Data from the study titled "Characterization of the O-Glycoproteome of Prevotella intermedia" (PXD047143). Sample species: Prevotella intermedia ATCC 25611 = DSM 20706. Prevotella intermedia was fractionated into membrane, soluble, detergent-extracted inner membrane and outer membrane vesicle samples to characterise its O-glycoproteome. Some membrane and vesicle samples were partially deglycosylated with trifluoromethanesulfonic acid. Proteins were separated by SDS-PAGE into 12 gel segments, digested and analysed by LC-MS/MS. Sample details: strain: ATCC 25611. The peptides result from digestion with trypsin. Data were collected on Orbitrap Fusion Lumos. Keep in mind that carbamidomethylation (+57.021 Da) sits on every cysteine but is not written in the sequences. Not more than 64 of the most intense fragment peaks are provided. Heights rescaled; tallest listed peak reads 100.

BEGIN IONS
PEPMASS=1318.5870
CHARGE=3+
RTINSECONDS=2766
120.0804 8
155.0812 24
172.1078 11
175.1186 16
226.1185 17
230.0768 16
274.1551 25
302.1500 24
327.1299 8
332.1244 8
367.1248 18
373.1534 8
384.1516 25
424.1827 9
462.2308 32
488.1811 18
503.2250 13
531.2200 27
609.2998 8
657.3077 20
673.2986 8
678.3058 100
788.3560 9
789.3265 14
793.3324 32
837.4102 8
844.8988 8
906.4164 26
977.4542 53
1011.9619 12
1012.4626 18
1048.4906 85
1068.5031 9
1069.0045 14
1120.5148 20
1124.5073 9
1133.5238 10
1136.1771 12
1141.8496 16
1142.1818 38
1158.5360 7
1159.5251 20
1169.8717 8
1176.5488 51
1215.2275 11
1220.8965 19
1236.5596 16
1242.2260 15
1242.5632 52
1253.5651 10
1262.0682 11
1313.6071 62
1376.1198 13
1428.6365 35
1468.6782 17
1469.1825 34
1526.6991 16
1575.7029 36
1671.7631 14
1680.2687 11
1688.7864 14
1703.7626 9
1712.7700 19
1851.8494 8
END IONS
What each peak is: [(175.1186, "y1 +R"), (462.2308, "y4 +GTE"), (678.3058, "y6 +SE"), (793.3324, "y7 +D"), (906.4164, "y8 +L"), (977.4542, "y9 +A"), (1048.4906, "y10 +A"), (1176.5488, "y11 +Q"), (1313.6071, "y12 +H"), (657.3077, "y12²⁺"), (1428.6365, "y13 +D"), (1575.7029, "y14 +F"), (788.3560, "y14²⁺"), (1688.7864, "y15 +L"), (844.8988, "y15²⁺"), (1851.8494, "y16 +Y"), (1011.9619, "y18²⁺ +GN"), (1068.5031, "y19²⁺ +L"), (1262.0682, "y22²⁺ +EEE"), (1376.1198, "y24²⁺ +LD"), (1468.6782, "y26²⁺ +GK"), (1242.2260, "y33³⁺"), (230.0768, "b2 +ND"), (327.1299, "b3 +P"), (384.1516, "b4 +G"), (531.2200, "b5 +F"), (1158.5360, "y11-H2O"), (1159.5251, "y11-NH3"), (1671.7631, "y15-NH3"), (1124.5073, "y20-NH3²⁺"), (1253.5651, "y22-NH3²⁺"), (1703.7626, "y30-NH3²⁺"), (367.1248, "b4-NH3"), (503.2250, "a5"), (155.0812, "PG internal"), (226.1185, "PQ internal"), (302.1500, "PGF internal"), (373.1534, "PQM[+15.9949] internal"), (488.1811, "PQM[+15.9949]D internal"), (673.2986, "PQM[+15.9949]DGK internal"), (120.0804, "immonium F"), (1012.4626, "y18²⁺ M+1"), (1069.0045, "y19²⁺ M+1"), (1242.5632, "y33³⁺ M+1"), (1469.1825, "y26²⁺ M+1")]
Peptide: NDPGFPQM[+15.9949]DGKLDEEELGNYLFDHQAALDSEGTER
Match confidence: secure
Elemental formula: C168H249N45O64S
Calculated monoisotopic mass: 3952.7334 Da
Share of listed intensity explained: 79%
Cleavages seen: 22 of 34